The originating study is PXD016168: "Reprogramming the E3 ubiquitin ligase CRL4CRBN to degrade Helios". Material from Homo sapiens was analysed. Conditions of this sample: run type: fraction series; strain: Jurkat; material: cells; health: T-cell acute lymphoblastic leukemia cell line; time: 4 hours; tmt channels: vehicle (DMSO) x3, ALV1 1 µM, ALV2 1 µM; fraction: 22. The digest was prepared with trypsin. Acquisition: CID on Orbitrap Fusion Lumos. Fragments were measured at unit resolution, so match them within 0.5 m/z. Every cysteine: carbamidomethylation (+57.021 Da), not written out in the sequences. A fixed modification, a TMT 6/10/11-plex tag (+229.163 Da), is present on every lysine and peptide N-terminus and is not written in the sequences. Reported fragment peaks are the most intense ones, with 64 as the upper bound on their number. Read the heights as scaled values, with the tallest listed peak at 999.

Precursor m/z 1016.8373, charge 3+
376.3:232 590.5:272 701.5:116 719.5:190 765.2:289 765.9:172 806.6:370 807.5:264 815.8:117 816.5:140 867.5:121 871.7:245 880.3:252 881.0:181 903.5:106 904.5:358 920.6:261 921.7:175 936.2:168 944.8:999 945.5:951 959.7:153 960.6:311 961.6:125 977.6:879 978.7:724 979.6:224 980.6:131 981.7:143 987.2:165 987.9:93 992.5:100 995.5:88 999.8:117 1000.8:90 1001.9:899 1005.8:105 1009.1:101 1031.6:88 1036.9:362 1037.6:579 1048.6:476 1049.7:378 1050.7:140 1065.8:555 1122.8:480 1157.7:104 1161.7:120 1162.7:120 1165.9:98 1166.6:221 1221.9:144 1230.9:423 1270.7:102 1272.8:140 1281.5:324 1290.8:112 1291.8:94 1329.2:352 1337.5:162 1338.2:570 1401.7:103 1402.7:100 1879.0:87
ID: NHLSGEICEMQTEELAGNSETLK - firm
Modified residues: only the fixed ones
Formula: C121[13C]8H212N32[15N]2O46S2
Theoretical neutral mass: 3047.4945 Da
Precursor error: -1.5 ppm
Backbone bonds with an ion: 12 of 22
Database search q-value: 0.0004
Organism: Homo sapiens
Order not fixed by the main ion series: N1-E6, I7-Q11, T21-L22
Ion assignments:
y1: 376.3
y3: 590.5
y4-H2O or y11-H2O++: 701.5
y4: 719.5
b11++: 765.2
y5: 806.6
b12++: 815.8
b6: 867.5
b13++: 880.3
y6-NH3: 903.5
y6: 920.6
y6 M+1: 921.7
b14++: 944.8
y7-NH3: 960.6
y7-NH3 M+1: 961.6
y7: 977.6
y8-NH3: 1031.6
b16++: 1036.9
y8: 1048.6
y8 M+1: 1049.7
y9: 1161.7
b19++: 1165.9
y10-H2O: 1272.8
y10: 1290.8
y10 M+1: 1291.8
b22++: 1337.5